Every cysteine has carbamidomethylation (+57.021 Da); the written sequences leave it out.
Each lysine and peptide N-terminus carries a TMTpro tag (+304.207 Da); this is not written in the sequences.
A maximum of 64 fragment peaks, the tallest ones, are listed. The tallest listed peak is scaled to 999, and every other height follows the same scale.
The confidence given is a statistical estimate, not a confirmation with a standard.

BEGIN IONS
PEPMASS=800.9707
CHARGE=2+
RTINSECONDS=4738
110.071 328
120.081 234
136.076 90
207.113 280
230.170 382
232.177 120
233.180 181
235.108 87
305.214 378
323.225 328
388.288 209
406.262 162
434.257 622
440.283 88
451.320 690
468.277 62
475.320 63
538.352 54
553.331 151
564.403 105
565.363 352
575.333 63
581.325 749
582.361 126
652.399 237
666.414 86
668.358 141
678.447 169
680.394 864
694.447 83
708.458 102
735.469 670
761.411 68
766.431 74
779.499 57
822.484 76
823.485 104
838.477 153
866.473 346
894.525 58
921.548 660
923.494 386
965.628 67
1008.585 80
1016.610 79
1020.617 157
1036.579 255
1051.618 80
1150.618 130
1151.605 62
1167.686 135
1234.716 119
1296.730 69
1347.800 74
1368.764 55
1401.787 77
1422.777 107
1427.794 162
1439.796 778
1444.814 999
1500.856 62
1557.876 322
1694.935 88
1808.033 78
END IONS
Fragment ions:
451.32	y1 +K
565.36	y2 +N
678.45	y3 +L
735.47	y4 +G
921.55	y5 +W
1020.62	y6 +V
1167.69	y7 +F
434.26	b1 +E
581.33	b2 +F
680.39	b3 +V
866.47	b4 +W
923.49	b5 +G
1036.58	b6 +L
1150.62	b7 +N
406.26	a1
553.33	a2
652.40	a3
838.48	a4
1008.59	a6
120.08	imm. F
305.21	cleaved tag
Putative peptide: EFVWGLNK (very high, 99%)
Modifications: only the fixed ones | Chemical formula: C64[13C]14H119N13[15N]4O18 | Precursor mass error: -0.1 ppm | Matched intensity: 53% | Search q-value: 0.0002 | Neutral mass: 1599.927 Da | Order taken from the database: none

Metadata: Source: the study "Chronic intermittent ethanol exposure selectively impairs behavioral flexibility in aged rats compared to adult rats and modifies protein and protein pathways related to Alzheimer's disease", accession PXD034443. The biological source of the sample is Rattus norvegicus. Recorded for this sample: material: hippocampus; time: young adult (8 weeks old at start); tmt mix: ethanol gavage and water gavage rats; fraction: 14. Peptides were generated by digestion with trypsin. The instrument was Q Exactive HF.